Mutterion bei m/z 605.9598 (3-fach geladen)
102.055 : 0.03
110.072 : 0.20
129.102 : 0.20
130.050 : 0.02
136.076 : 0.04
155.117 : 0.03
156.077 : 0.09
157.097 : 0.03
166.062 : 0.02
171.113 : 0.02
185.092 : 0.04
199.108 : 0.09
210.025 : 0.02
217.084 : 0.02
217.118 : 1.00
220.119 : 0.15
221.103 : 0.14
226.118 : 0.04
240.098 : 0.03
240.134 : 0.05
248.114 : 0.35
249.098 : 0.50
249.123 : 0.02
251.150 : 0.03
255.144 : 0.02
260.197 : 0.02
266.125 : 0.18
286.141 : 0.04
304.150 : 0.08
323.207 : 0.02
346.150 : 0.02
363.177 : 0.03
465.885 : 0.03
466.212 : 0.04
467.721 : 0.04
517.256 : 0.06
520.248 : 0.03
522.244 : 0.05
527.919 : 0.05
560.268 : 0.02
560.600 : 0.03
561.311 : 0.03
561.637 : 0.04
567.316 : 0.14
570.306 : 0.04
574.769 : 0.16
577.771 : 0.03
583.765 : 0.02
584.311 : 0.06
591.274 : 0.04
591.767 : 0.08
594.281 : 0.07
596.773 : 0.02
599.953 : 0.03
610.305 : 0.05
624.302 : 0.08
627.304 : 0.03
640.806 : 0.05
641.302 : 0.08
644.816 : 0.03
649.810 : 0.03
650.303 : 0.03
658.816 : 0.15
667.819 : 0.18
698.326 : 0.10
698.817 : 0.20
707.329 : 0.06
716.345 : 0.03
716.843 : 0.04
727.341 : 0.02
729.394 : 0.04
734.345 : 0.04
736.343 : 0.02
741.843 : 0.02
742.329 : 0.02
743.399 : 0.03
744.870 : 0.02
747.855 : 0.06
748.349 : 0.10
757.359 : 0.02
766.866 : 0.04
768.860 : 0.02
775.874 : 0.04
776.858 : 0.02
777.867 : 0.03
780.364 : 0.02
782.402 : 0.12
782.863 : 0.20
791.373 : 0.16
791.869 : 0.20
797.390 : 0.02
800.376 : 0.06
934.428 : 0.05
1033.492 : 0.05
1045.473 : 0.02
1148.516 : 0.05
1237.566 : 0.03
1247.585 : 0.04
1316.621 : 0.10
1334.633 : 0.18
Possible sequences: {"QHPPKDSSGQHVDVSPT": 0.90}
Modifications: none | Chemical formula: C76H118N24O28 | Monoisotopic mass: 1814.8547 Da | Matched intensity: 53% | Source protein: Aconitate hydratase, mitochondrial (ACO2, Q99798) | Position in protein: 545-561 | Protein's organism: Homo sapiens | Measured neutral mass: 1814.858 Da | Peptide ends: one end was not made by the enzyme | Order taken from the database: Q1-H2, P4-G9, Q10-V12, P16-T17
Ions assigned: 102.055 [y1-H2O]; 110.072 [immonium H]; 157.097 [int(SP-CO)]; 185.092 [int(SP)]; 199.108 [y2-H2O]; 217.118 [y2]; 248.114 [b2-H2O]; 249.098 [b2-NH3]; 266.125 [b2]; 286.141 [y3-H2O]; 304.150 [y3]; 323.207 [int(PPK)]; 346.150 [b3-NH3]; 363.177 [b3]; 467.721 [b9++]; 570.306 [b5-H2O]; 591.274 [b11-H2O++]; 591.767 [b11-NH3++]; 599.953 [parent-H2O+++]; 640.806 [b12-H2O++]; 641.302 [b12-NH3++]; 649.810 [b12++]; 698.326 [b13-H2O++]; 698.817 [b13-NH3++]; 707.329 [b13++]; 727.341 [y14++]; 747.855 [b14-H2O++]; 748.349 [b14-NH3++]; 766.866 [y15-H2O++]; 775.874 [y15++]; 791.373 [b15-H2O++]; 791.869 [b15-NH3++]; 800.376 [b15++]; 934.428 [b9]; 1045.473 [b10-NH3]

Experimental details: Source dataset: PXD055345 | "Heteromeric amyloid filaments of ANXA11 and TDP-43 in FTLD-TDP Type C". Source species: Homo sapiens. Experimental condition: material: prefrontal cortex, sarkosyl-insoluble filament extract; clinical group: FTLD-TDP type C; extract: sarkosyl-insoluble, chymotrypsin digest; fraction: 1. Protein digestion was performed with chymotrypsin. Which instrument and fragmentation? Q Exactive Plus and HCD.